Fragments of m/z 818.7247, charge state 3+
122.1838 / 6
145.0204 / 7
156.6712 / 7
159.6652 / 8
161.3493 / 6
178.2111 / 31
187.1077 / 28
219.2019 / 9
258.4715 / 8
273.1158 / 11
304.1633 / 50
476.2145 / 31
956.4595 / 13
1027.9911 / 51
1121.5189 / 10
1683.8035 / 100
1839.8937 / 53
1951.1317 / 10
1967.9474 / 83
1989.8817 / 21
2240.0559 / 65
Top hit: DVGGASGAGVAQGGVLGGAREPDGDER
Reliability: 0.90
Close rivals: none found
Mods: none
Elemental formula: C98H160N34O40
Precursor mass error: -0.3 ppm
Explained intensity: 76%
Backbone bonds with an ion: 7 of 26
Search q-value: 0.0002
Precursor neutral mass: 2453.152 Da
Peak assignments: 304.1633 is y2 +ER; 476.2145 is y4 +GD; 1683.8035 is y17; 1839.8937 is y19 +GV; 1967.9474 is y21 +GA; 1027.9911 is y22 2+ +S; 2240.0559 is y25 +GGA; 187.1077 is a2

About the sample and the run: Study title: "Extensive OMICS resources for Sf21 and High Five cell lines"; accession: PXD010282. Organisms in this study: Spodoptera frugiperda and Trichoplusia ni. Peptides were produced with trypsin as the protease. Fragment m/z values are singly charged equivalents where a charge could be assigned, and as recorded otherwise.